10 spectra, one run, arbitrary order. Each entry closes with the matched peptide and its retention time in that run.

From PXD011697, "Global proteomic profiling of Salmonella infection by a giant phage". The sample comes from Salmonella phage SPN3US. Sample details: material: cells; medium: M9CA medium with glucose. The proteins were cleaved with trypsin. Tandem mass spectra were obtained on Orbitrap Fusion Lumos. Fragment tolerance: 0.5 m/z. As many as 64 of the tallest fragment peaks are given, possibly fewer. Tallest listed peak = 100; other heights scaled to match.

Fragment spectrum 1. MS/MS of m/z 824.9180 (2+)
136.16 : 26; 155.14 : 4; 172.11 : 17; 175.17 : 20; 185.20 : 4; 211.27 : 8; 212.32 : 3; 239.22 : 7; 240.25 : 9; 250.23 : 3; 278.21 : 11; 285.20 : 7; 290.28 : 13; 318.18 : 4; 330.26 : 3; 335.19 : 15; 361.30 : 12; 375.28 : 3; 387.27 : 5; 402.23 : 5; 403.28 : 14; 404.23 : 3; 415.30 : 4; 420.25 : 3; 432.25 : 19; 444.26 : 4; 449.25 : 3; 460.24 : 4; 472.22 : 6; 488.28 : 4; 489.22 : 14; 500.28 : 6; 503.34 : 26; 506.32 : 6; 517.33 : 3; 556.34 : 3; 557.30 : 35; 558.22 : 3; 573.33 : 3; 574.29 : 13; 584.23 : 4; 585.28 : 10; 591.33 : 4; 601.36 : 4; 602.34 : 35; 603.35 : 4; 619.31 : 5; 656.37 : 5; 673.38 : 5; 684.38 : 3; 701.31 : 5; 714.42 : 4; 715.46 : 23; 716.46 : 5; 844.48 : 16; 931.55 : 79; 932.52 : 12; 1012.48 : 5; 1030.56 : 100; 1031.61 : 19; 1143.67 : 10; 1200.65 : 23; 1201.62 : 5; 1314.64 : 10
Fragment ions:
m/z 175.17: y1+
m/z 290.28: y2+
m/z 361.30: y3+
m/z 432.25: y4+
m/z 503.34: y5+
m/z 602.34: y6+
m/z 715.46: y7+
m/z 844.48: y8+
m/z 931.55: y9+
m/z 1030.56: y10+
m/z 1143.67: y11+
m/z 1200.65: y12+
m/z 1314.64: y13+
m/z 172.11: b2+
m/z 335.19: b3+
m/z 449.25: b4+
m/z 506.32: b5+
m/z 619.31: b6+
m/z 415.30: y4-NH3+
m/z 585.28: y6-NH3+
m/z 1012.48: y10-H2O+
m/z 155.14: b2-NH3+
m/z 318.18: b3-NH3+
m/z 488.28: b5-H2O+
m/z 489.22: b5-NH3+
m/z 601.36: b6-H2O+
m/z 701.31: b7-NH3+
m/z 591.33: a6+
m/z 136.16: immonium Y
m/z 603.35: y6+ 13C
m/z 716.46: y7+ 13C
m/z 932.52: y9+ 13C
m/z 1031.61: y10+ 13C
m/z 1201.62: y12+ 13C
Plausible peptides: {"GNYNGIVSEIVAAADR": 0.99}
tR = 86.7 min

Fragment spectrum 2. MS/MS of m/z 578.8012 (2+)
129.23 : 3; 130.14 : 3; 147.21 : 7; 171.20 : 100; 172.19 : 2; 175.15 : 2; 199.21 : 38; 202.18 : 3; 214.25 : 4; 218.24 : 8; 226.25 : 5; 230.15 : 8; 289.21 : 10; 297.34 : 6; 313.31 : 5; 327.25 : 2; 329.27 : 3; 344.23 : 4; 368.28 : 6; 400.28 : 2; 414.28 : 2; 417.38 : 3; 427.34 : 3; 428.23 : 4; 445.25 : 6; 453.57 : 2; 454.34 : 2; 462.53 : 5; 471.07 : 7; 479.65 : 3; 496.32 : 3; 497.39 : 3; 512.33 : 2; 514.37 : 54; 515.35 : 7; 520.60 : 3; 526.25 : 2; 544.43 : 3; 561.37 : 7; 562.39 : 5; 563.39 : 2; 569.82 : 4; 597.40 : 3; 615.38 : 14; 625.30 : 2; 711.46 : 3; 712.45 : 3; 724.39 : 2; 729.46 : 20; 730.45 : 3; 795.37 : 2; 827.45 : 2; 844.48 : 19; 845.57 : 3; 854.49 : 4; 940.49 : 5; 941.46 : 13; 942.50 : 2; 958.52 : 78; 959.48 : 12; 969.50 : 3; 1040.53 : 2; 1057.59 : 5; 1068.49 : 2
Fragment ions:
m/z 147.21: y1+
m/z 218.24: y2+
m/z 289.21: y3+
m/z 417.38: y4+
m/z 514.37: y5+
m/z 615.38: y6+
m/z 729.46: y7+
m/z 844.48: y8+
m/z 958.52: y9+
m/z 1057.59: y10+
m/z 199.21: b2+
m/z 313.31: b3+
m/z 428.23: b4+
m/z 129.23: y1-H2O+
m/z 130.14: y1-NH3+
m/z 496.32: y5-H2O+
m/z 497.39: y5-NH3+
m/z 597.40: y6-H2O+
m/z 711.46: y7-H2O+
m/z 827.45: y8-NH3+
m/z 940.49: y9-H2O+
m/z 941.46: y9-NH3+
m/z 1040.53: y10-NH3+
m/z 625.30: b6-H2O+
m/z 171.20: a2+
m/z 569.82: p-H2O++
m/z 515.35: y5+ 13C
m/z 730.45: y7+ 13C
m/z 845.57: y8+ 13C
m/z 942.50: y9-NH3+ 13C
m/z 959.48: y9+ 13C
Plausible peptides: {"VVNDNTPQAAK": 0.99}
tR = 28.2 min

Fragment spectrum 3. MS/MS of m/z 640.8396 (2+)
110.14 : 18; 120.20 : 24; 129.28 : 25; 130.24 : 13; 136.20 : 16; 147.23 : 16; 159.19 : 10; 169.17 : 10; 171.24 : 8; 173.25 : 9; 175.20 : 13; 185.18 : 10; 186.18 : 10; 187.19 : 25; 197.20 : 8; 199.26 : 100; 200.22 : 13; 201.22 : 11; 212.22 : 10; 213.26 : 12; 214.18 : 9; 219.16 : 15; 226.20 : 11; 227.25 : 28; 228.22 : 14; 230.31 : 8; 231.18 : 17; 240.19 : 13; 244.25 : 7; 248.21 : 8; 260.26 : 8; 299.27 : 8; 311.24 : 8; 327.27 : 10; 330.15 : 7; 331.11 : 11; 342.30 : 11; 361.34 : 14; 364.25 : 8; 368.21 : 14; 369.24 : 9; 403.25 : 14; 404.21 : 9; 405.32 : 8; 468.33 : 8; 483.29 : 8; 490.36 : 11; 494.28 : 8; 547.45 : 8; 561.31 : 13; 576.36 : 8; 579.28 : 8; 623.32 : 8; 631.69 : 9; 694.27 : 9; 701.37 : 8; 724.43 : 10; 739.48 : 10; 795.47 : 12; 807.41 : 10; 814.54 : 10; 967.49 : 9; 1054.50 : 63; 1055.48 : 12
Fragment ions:
m/z 147.23: y1+
m/z 248.21: y2+
m/z 361.34: y3+
m/z 490.36: y4+
m/z 561.31: y5+
m/z 724.43: y6+
m/z 795.47: y7+
m/z 967.49: y9+
m/z 1054.50: y10+
m/z 227.25: b2+
m/z 231.18: y2-NH3+
m/z 468.33: b5-H2O+
m/z 199.26: a2+
m/z 136.20: immonium Y
m/z 1055.48: y10+ 13C
Plausible peptides: {"IISGDAYAELTK": 0.99}
tR = 56.3 min

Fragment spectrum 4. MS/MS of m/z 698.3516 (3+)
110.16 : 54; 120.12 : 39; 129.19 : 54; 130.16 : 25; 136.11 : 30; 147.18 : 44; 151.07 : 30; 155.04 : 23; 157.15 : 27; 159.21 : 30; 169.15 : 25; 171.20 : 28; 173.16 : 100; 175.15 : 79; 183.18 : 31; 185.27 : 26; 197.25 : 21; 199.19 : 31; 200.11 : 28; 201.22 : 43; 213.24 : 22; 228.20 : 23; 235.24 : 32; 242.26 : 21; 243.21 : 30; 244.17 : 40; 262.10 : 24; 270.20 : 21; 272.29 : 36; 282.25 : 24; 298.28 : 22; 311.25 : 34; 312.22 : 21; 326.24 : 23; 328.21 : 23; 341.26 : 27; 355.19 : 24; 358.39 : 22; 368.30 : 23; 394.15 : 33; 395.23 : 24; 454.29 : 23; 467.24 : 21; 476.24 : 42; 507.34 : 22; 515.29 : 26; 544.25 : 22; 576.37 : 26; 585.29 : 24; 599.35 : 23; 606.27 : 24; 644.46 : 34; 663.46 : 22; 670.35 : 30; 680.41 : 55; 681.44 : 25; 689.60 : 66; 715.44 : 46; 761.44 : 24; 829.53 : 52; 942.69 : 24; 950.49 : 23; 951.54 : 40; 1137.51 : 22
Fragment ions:
m/z 175.15: y1+
m/z 515.29: y4+
m/z 644.46: y5+
m/z 715.44: y6+
m/z 358.39: y6++
m/z 829.53: y7+
m/z 942.69: y8+
m/z 201.22: b2+
m/z 298.28: b3+
m/z 368.30: b6++
m/z 576.37: b10++
m/z 157.15: y1-H2O+
m/z 183.18: b2-H2O+
m/z 173.16: a2+
m/z 270.20: a3+
m/z 110.16: immonium H
m/z 136.11: immonium Y
Plausible peptides: {"SLPHYHAETDLNAENLLR": 0.99}
tR = 63.8 min

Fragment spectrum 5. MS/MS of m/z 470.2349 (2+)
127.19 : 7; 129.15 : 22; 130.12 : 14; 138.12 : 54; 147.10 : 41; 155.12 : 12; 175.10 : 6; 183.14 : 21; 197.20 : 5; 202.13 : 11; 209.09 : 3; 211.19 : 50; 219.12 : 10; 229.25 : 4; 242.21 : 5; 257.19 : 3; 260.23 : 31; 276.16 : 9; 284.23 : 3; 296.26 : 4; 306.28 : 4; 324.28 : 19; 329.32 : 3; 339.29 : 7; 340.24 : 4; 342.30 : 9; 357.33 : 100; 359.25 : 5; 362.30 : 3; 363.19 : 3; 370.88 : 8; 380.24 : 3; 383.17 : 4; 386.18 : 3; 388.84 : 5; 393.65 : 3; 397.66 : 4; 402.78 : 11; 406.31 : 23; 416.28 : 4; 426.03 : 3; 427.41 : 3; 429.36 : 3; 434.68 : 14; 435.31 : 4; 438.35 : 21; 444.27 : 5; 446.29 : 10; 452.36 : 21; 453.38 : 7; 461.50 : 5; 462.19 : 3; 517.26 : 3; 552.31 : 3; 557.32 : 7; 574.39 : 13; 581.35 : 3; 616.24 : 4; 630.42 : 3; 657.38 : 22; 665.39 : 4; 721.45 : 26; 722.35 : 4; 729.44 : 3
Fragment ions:
m/z 147.10: y1+
m/z 260.23: y2+
m/z 359.25: y3+
m/z 446.29: y4+
m/z 574.39: y5+
m/z 721.45: y6+
m/z 434.68: y7++
m/z 219.12: b2+
m/z 581.35: b5+
m/z 129.15: y1-H2O+
m/z 242.21: y2-H2O+
m/z 342.30: y3-NH3+
m/z 429.36: y4-NH3+
m/z 557.32: y5-NH3+
m/z 202.13: b2-NH3+
m/z 722.35: y6+ 13C
Plausible peptides: {"AM[Oxidation]M[Oxidation]QSVLK": 0.99}
tR = 30.7 min

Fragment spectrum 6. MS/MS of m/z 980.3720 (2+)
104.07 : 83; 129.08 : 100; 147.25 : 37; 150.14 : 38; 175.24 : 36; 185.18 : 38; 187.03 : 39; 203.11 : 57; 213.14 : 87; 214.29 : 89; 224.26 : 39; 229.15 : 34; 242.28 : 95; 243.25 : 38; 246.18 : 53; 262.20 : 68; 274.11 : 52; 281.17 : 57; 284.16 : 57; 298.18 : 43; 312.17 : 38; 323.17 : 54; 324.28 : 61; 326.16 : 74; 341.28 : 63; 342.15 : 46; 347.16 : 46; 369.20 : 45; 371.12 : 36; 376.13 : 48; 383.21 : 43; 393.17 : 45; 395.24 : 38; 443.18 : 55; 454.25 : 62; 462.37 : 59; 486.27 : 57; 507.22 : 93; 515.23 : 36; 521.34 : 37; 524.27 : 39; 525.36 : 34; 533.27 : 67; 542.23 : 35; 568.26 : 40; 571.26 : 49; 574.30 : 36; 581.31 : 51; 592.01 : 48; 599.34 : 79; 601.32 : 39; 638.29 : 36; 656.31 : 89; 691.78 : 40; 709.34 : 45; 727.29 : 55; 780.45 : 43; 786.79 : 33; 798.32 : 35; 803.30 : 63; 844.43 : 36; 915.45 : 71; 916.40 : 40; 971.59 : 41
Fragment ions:
m/z 150.14: y1+
m/z 281.17: y2+
m/z 395.24: y4+
m/z 844.43: y9+
m/z 203.11: b2+
m/z 274.11: b3+
m/z 371.12: b4+
m/z 486.27: b5+
m/z 599.34: b6+
m/z 656.31: b7+
m/z 727.29: b8+
m/z 798.32: b9+
m/z 581.31: b6-H2O+
m/z 638.29: b7-H2O+
m/z 709.34: b8-H2O+
m/z 780.45: b9-H2O+
m/z 246.18: a3+
m/z 971.59: p-H2O++
m/z 104.07: immonium M
Plausible peptides: {"SDAPDLGAAGGM[Oxidation]GGM[Oxidation]GGMGGMM": 0.85, "SDAPDLGAAGGM[Oxidation]GGMGGM[Oxidation]GGMM": 0.05}
The peaks do not settle the modification site.
tR = 61.7 min

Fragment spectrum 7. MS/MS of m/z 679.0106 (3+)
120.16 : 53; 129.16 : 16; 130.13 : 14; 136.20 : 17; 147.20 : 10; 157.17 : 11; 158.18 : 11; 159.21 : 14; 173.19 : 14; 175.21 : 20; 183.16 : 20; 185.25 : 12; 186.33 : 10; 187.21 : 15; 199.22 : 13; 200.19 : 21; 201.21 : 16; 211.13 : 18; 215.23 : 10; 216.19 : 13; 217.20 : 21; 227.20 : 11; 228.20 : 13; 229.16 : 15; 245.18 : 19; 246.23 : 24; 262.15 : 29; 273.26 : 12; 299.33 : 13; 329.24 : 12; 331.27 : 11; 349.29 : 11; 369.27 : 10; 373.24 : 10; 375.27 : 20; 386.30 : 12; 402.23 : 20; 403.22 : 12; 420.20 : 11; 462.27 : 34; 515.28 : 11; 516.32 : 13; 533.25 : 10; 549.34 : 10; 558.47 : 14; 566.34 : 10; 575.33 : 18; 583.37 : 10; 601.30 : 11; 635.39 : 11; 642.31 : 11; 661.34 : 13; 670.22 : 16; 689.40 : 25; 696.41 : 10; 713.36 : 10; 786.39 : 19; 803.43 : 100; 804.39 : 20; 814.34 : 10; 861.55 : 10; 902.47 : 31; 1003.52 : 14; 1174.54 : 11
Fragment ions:
m/z 175.21: y1+
m/z 246.23: y2+
m/z 375.27: y3+
m/z 462.27: y4+
m/z 575.33: y5+
m/z 689.40: y6+
m/z 803.43: y7+
m/z 902.47: y8+
m/z 1003.52: y9+
m/z 1174.54: y11+
m/z 262.15: b2+
m/z 349.29: b3+
m/z 420.20: b4+
m/z 533.25: b5+
m/z 861.55: b8+
m/z 157.17: y1-H2O+
m/z 228.20: y2-H2O+
m/z 229.16: y2-NH3+
m/z 786.39: y7-NH3+
m/z 515.28: b5-H2O+
m/z 516.32: b5-NH3+
m/z 402.23: b4-H2O+ or y7++
m/z 120.16: immonium F
m/z 804.39: y7+ 13C
Plausible peptides: {"FNSAITNLGNTVNNLSEAR": 0.99}
tR = 76.5 min

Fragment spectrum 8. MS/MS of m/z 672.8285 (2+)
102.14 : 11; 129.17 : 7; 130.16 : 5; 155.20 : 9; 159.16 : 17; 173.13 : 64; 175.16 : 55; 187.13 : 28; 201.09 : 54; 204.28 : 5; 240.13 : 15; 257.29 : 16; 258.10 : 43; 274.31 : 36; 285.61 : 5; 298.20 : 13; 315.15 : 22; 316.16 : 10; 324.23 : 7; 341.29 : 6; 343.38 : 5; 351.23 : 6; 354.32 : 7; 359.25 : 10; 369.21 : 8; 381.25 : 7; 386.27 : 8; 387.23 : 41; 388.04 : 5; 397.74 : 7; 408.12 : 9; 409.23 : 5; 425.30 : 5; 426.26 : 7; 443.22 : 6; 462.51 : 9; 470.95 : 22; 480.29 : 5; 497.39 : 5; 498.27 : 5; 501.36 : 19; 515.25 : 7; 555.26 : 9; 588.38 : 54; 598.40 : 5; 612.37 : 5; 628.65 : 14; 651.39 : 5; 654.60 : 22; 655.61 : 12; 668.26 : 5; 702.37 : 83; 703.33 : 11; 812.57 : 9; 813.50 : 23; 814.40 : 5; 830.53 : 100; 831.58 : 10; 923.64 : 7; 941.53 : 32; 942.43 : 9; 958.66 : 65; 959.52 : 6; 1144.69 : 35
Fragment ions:
m/z 175.16: y1+
m/z 274.31: y2+
m/z 501.36: y4+
m/z 588.38: y5+
m/z 702.37: y6+
m/z 830.53: y7+
m/z 958.66: y8+
m/z 1144.69: y10+
m/z 201.09: b2+
m/z 258.10: b3+
m/z 515.25: b5+
m/z 257.29: y2-NH3+
m/z 812.57: y7-H2O+
m/z 813.50: y7-NH3+
m/z 470.95: y8-H2O++
m/z 240.13: b3-H2O+
m/z 497.39: b5-H2O+
m/z 498.27: b5-NH3+
m/z 173.13: a2+
m/z 359.25: a4+
m/z 369.21: b4-H2O+ or y3-H2O+
m/z 387.23: b4+ or y3+
m/z 941.53: y8-NH3+ or b9-NH3+
m/z 703.33: y6+ 13C
m/z 814.40: y7-NH3+ 13C
m/z 831.58: y7+ 13C
m/z 959.52: y8+ 13C
Plausible peptides: {"AEGEQQNSNLVR": 0.99}
tR = 32.0 min

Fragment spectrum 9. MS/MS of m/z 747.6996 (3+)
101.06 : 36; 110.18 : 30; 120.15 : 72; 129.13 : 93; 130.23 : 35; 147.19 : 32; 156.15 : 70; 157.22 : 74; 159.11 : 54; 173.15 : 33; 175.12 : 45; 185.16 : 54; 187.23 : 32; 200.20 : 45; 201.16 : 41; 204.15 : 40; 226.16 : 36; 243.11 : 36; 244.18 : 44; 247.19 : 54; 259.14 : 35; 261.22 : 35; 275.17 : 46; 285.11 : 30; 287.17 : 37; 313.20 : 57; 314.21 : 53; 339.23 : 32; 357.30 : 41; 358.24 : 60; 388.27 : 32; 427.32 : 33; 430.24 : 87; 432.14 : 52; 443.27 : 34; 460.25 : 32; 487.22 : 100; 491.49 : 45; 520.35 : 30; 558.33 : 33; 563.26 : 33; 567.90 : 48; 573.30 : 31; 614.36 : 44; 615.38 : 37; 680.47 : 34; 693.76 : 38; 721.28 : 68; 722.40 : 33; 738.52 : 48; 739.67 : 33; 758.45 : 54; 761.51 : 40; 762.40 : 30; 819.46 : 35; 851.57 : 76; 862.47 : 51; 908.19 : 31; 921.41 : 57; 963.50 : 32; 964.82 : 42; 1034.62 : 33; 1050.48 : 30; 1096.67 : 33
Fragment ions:
m/z 175.12: y1+
m/z 430.24: y4+
m/z 558.33: y5+
m/z 693.76: y11++
m/z 758.45: y12++
m/z 851.57: y13++
m/z 908.19: y14++
m/z 964.82: y15++
m/z 185.16: b2+
m/z 313.20: b3+
m/z 427.32: b4+
m/z 285.11: a3+
m/z 110.18: immonium H
m/z 159.11: immonium W
Plausible peptides: {"ALQNLWETWQEM[Oxidation]HKPGTR": 0.99}
tR = 66.7 min

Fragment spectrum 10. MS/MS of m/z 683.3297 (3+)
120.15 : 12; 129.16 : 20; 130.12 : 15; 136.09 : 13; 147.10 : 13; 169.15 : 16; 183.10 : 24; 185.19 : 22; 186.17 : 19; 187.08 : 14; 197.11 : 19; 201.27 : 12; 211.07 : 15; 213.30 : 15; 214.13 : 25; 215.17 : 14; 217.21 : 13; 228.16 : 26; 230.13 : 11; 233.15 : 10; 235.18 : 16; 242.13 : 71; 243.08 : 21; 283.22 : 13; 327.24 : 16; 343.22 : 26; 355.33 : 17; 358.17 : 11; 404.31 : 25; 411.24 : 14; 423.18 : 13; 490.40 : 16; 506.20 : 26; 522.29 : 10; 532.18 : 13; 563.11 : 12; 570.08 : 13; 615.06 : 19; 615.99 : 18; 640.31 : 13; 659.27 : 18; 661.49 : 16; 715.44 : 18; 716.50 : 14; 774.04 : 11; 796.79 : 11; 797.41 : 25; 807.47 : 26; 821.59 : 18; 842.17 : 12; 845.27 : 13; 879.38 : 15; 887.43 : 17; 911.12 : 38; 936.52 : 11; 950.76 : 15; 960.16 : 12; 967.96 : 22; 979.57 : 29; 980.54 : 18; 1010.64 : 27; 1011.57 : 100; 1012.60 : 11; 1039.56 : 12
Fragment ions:
m/z 147.10: y1+
m/z 423.18: y3+
m/z 807.47: y6+
m/z 979.57: y8+
m/z 490.40: y8++
m/z 659.27: y11++
m/z 911.12: y15++
m/z 967.96: y16++
m/z 228.16: b2+
m/z 343.22: b3+
m/z 129.16: y1-H2O+
m/z 120.15: immonium F
m/z 980.54: y8+ 13C
Plausible peptides: {"LNDLM[Oxidation]ESHIGDIRDFEK": 0.99}
tR = 61.1 min